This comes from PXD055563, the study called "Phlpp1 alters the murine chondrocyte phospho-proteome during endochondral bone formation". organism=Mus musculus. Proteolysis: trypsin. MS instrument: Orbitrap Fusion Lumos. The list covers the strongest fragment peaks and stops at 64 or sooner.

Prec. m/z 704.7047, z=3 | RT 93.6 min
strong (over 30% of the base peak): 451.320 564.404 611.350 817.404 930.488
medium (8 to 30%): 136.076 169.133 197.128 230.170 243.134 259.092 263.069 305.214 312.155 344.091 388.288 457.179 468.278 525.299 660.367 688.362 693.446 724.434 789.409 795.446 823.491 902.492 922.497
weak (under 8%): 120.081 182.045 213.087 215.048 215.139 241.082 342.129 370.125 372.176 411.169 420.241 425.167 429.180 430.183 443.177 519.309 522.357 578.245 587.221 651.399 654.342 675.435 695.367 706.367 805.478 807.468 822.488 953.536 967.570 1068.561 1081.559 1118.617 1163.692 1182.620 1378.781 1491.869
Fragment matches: y1 +K[TMTpro] = 451.320; y2 +C[Carbamidomethyl] = 611.350; y3 +L = 724.434; y7 = 1182.620; b1 +[TMTpro]-Y = 468.278; b2 +G = 525.299; b3 +Y = 688.362; b4 +E = 817.404; b5 +I = 930.488; y4-CH4SO = 807.468; y5-CH4SO = 922.497; y7-CH4SO = 1118.617; a3 = 660.367; a4 = 789.409; a5 = 902.492; internal PV-CO = 169.133; internal PV = 197.128; internal EI-CO = 215.139; internal EI = 243.134; internal DM[Oxidation] = 263.069; internal PVD = 312.155; imm. Y = 136.076; whole tag = 305.214
Shortlist:
  [TMTpro]-YGYEIPVDM[Oxidation]LC[Carbamidomethyl]K[TMTpro] (confidence 99%)
Theoretical neutral mass: 2111.0928 Da
Precursor mass error: -0.3 ppm
Explained intensity: 63%
Cleavages seen: 8 of 11
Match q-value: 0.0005
Taxon: Mus musculus
Measured neutral mass: 2111.092 Da
Order not shown by the fragments: P6-M9